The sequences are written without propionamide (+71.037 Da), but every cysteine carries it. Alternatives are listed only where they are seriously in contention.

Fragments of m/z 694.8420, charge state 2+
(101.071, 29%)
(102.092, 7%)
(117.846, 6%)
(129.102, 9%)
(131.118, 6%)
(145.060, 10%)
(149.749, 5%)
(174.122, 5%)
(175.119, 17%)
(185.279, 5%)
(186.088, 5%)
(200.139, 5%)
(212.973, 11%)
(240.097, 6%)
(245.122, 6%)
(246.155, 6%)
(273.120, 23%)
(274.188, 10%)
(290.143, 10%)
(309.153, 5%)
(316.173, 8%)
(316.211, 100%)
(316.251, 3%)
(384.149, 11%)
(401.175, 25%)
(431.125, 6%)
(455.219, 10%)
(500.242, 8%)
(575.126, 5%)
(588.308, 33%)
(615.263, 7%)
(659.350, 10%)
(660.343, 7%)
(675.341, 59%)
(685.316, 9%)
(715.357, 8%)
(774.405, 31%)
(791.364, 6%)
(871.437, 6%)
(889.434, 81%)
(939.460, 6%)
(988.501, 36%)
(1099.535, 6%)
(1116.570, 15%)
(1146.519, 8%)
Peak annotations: 175.12 -> y(1), 588.31 -> y(5), 675.34 -> y(6), 774.41 -> y(7), 889.43 -> y(8), 988.50 -> y(9), 1116.57 -> y(10), 145.06 -> b(2), 273.12 -> b(3), 401.18 -> b(4), 500.24 -> b(5), 615.26 -> b(6), 1099.54 -> y(10)-NH3, 384.15 -> b(4)-NH3, 245.12 -> a(3), 186.09 -> int GQ, 101.07 -> imm. Q
Best candidate: SGQQVDVSPTSQR (prob. 99%)
Elemental formula: C55H93N19O23
Theoretical neutral mass: 1387.6692 Da
Error: +0.2 ppm
Share of listed intensity explained: 58%
Protein match: Aconitate hydratase, mitochondrial (ACO2, P20004)
Protein positions: 552-564
Neutral mass: 1387.669 Da

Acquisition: Sampled organism(s): Bos taurus. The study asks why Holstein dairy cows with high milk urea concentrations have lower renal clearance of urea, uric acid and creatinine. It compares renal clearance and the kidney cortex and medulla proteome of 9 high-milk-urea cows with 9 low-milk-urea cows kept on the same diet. Experimental condition: strain: German Holstein; material: kidney cortex and medulla; medium: total mixed ration, 15% crude protein. The sample was digested using trypsin. Source instrument: Q Exactive HF.